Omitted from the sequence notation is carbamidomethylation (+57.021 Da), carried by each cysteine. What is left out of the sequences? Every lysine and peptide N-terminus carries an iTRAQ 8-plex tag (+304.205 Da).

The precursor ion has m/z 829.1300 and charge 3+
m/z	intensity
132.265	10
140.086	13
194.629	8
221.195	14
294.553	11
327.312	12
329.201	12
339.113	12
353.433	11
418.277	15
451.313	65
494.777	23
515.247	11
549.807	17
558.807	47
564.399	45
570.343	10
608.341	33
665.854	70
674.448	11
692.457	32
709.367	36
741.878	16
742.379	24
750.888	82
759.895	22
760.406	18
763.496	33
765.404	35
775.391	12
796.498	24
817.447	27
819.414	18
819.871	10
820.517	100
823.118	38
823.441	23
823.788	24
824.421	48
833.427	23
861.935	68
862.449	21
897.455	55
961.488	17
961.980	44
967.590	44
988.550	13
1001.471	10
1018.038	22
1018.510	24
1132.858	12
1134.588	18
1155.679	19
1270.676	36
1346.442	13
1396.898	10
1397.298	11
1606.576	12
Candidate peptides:
#1 AIHNFTQVDSTFGAQLK - 99%
Mods: only the fixed ones | Formula: C98[13C]14H177N29[15N]2O32 | Error: +3.8 ppm | Intensity explained: 65% | Backbone bonds with an ion: 11 of 16 | Taxon: Phaeodactylum tricornutum | Observed mass: 2484.368 Da | Order not fixed by the main ion series: A1-T6
Annotated peaks: 451.313 y1, 494.777 b6 2+, 549.807 b7-H2O 2+, 558.807 b7 2+, 564.399 y2, 608.341 b8 2+, 665.854 b9 2+, 674.448 y3-H2O, 692.457 y3, 709.367 b10 2+, 750.888 b11-H2O 2+, 759.895 b11 2+, 763.496 y4, 820.517 y5, 823.118 p-H2O 3+, 823.441 p-NH3 3+, 824.421 b12-H2O 2+, 833.427 b12 2+, 861.935 b13 2+, 897.455 b14 2+, 961.488 b15 2+, 967.590 y6, 988.550 b6, 1018.038 b16 2+, 1270.676 y9

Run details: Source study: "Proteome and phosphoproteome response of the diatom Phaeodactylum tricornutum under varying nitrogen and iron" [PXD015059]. In terms of species, the sample is from Phaeodactylum tricornutum. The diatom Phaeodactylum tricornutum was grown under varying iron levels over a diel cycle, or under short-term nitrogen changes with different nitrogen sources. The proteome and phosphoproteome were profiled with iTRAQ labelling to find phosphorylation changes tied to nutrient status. Conditions of this sample: material: cells. Digested with trypsin. Analysis was carried out on LTQ Orbitrap Velos.